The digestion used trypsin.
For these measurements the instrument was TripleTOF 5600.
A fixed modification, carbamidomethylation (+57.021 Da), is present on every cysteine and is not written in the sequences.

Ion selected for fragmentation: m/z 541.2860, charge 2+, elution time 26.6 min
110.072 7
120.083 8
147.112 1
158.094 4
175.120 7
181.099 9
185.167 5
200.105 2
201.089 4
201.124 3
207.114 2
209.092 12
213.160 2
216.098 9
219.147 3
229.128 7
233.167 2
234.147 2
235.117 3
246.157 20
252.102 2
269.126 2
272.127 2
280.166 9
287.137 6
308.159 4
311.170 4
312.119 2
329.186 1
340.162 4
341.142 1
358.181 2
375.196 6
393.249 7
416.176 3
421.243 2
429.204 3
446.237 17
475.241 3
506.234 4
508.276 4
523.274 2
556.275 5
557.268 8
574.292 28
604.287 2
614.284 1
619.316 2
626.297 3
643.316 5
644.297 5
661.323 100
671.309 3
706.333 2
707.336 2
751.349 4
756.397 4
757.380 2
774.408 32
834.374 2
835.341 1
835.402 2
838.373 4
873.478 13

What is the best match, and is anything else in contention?
(pyro)-QPVLSQAEAR
How sure: 99%

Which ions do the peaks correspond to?
158.09 y1-NH3, 175.12 y1, 181.10 a2, 200.11 int. QA, 201.12 int. LS, 209.09 b2, 213.16 int. VL, 216.10 int. SQ, 229.13 y2-NH3, 246.16 y2, 269.13 int. SQA-H2O, 280.17 a3, 287.14 int. SQA, 308.16 b3, 375.20 y3, 393.25 a4, 416.18 int. SQAE, 421.24 b4, 429.20 y4-NH3, 446.24 y4, 508.28 b5, 556.28 y5-H2O, 557.27 y5-NH3, 574.29 y5, 619.32 b6-NH3, 643.32 y6-H2O, 644.30 y6-NH3, 661.32 y6, 756.40 y7-H2O, 757.38 y7-NH3, 774.41 y7, 873.48 y8

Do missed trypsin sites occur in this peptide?
No missed cleavages.

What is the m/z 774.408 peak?
The ion at m/z 774.408 is y7, corresponding to the last 7 residues (LSQAEAR), charge 1+.